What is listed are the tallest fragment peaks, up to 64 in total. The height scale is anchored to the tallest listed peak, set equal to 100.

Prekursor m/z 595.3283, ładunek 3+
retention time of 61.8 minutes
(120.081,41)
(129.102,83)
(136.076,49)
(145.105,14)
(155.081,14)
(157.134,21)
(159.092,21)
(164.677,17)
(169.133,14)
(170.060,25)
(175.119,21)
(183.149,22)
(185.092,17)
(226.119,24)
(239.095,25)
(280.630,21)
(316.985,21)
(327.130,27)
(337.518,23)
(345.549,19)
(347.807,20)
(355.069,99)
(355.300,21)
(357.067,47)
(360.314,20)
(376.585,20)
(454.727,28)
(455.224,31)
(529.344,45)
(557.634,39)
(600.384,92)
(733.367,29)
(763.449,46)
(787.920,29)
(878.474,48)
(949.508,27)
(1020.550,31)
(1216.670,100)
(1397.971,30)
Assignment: LPGGDKPVAADYAQLLR
Confidence in the match: 0.99
Mods: none
Molecular formula: C80H130N22O24
Theoretical neutral mass: 1782.9628 Da
Explained intensity: 44%
Protein match: Ribonuclease R (rnr, A0A2K8UGD3)
Protein's organism: Candidatus Thiodictyon
Observed mass: 1782.963 Da
Residues whose order the peaks leave open: P2-K6, P7-V8, Q14-L16
Ion assignments: 136.076: imm(Y), 175.119: y1, 183.149: a2, 327.130: int. PGGD, 455.224: int. PGGDK, 529.344: y4, 557.634: y16(3+), 600.384: y5, 763.449: y6, 878.474: y7, 949.508: y8, 1020.550: y9, 1216.670: y11

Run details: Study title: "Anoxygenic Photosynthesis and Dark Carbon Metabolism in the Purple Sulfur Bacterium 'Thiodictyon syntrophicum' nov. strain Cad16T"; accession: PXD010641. The biological source of the sample is Candidatus Thiodictyon syntrophicum str. Cad16. Recorded for this sample: strain: Cad16T; genome: GCA_002813775.1; material: cells from in situ dialysis bag culture; medium: autotrophic Pfennig's medium II; setting: Lake Cadagno chemocline, in situ. The proteins underwent trypsin digestion. The instrument was Q Exactive, and the fragmentation method was HCD.